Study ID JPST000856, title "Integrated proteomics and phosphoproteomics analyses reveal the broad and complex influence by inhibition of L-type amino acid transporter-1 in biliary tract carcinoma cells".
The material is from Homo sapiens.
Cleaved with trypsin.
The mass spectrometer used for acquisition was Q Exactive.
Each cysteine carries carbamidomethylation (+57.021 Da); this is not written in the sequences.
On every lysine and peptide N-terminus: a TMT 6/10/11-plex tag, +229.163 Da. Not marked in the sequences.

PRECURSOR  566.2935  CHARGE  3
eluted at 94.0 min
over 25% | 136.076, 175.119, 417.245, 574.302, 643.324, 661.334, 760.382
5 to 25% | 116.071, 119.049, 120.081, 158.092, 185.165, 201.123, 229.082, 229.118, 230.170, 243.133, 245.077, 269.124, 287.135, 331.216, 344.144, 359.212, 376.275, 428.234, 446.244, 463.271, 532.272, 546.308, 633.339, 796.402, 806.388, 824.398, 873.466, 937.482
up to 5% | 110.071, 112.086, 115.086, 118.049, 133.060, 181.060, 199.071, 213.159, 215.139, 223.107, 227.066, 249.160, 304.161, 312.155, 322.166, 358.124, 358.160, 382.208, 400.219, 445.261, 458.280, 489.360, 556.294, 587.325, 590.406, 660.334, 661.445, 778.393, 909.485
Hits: {"ESQSYLVEDLER": "99%"}
Chemical formula: C70[13C]4H118N17[15N]O27; Calculated mass: 1695.8518 Da; Matched intensity: 83%; Cleavages seen: 10 of 11; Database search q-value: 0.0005; Stretches of unproven order: V7-E8
Annotation:
112.086: imm(R-NH3)
136.076: imm(Y)
158.092: y1-NH3
175.119: y1
185.165: LV-CO internal
201.123: VE-CO internal
213.159: LV internal
215.139: LE-CO internal
227.066: ED-H2O internal
229.118: VE internal
230.170: cleaved tag
243.133: LE internal
245.077: ED internal
287.135: y2-NH3
304.161: y2
331.216: a1
344.144: VED internal
358.160: EDL internal
359.212: b1
400.219: y3-NH3
417.245: y3
428.234: b2-H2O
446.244: b2
532.272: y4
546.308: a3
556.294: b3-H2O
574.302: b3
633.339: a4
643.324: b4-H2O
661.334: b4
760.382: y6
796.402: a5
806.388: b5-H2O
824.398: b5
873.466: y7
909.485: a6
937.482: b6